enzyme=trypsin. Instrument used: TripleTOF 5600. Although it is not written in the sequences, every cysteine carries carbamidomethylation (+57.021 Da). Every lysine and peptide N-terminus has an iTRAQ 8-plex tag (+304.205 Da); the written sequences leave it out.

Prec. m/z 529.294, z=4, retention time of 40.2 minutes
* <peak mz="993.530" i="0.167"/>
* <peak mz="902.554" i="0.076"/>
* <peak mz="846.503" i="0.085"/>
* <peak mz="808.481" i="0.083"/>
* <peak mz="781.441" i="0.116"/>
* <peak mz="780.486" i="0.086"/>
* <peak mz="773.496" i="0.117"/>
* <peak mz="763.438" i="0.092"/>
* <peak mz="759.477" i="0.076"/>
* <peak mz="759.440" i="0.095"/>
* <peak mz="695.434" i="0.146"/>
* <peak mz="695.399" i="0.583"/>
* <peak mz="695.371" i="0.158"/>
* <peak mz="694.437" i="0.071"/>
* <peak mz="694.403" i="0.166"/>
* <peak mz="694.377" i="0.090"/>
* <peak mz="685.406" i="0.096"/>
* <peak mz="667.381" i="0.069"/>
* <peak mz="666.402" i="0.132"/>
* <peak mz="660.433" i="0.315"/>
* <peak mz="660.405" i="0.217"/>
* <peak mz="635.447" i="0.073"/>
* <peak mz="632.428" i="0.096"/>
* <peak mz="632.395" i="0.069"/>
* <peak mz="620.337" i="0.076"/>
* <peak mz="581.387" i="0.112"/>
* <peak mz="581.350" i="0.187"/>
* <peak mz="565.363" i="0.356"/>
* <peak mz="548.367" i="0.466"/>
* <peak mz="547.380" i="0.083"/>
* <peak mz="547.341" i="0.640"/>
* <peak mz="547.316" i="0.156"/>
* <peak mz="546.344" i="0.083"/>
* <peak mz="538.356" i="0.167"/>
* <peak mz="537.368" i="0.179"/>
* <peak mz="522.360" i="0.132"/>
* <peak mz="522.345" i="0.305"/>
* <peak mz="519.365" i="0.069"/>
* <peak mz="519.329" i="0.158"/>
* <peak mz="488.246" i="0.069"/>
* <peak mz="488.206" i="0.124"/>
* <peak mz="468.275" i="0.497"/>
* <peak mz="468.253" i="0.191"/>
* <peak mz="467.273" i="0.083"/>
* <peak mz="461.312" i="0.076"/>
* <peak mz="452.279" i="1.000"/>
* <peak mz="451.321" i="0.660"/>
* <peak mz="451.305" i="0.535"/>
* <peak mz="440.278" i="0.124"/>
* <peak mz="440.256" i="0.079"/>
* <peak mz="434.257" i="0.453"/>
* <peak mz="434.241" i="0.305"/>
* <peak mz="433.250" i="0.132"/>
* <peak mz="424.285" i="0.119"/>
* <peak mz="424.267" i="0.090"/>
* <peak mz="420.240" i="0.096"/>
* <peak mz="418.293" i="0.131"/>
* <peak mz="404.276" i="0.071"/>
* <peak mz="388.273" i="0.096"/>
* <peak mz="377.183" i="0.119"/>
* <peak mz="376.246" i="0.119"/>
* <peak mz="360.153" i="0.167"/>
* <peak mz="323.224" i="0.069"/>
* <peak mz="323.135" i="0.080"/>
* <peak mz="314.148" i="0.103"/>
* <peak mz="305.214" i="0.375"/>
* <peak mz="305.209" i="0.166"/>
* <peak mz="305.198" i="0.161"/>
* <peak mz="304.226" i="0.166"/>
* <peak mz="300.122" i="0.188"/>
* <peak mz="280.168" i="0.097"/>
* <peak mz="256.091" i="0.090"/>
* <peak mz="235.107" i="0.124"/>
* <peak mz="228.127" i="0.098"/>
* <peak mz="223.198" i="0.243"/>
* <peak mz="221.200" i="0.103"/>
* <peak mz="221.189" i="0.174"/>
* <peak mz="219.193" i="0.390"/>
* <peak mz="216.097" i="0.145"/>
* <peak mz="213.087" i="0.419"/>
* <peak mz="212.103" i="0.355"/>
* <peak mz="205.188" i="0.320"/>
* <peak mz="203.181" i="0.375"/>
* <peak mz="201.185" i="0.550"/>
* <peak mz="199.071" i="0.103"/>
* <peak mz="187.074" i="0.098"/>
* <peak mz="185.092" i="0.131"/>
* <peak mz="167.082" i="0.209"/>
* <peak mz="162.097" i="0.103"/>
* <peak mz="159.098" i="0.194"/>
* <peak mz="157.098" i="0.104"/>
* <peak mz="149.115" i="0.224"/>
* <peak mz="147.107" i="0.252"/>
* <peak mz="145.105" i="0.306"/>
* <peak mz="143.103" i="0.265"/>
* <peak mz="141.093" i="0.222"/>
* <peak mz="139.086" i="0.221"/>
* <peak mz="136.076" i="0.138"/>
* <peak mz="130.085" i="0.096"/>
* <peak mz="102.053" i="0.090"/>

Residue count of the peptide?
Residue count: 13.

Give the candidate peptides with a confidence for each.
FLESPDFQPNIAK
Match confidence: 0.99

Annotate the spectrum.
y1 (451.321), y2 (522.360), y3 (635.447), y9²⁺ (667.381), b1 (452.279), b2 (565.363), b3 (694.403), b4 (781.441), b6 (993.530), b4-H2O (763.438), a1 (424.285), a2 (537.368), a3 (666.402), whole tag (305.214)

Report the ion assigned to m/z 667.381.
What appears at m/z 667.381 is y9²⁺, namely the last 9 residues (PDFQPNIAK), charge 2+.

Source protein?
Serine/threonine-protein phosphatase 2A 56 kDa regulatory subunit (PPP2R5D, A0ABI8AGV4), residues 220 to 232; the same sequence is also encoded elsewhere (other genes: 1).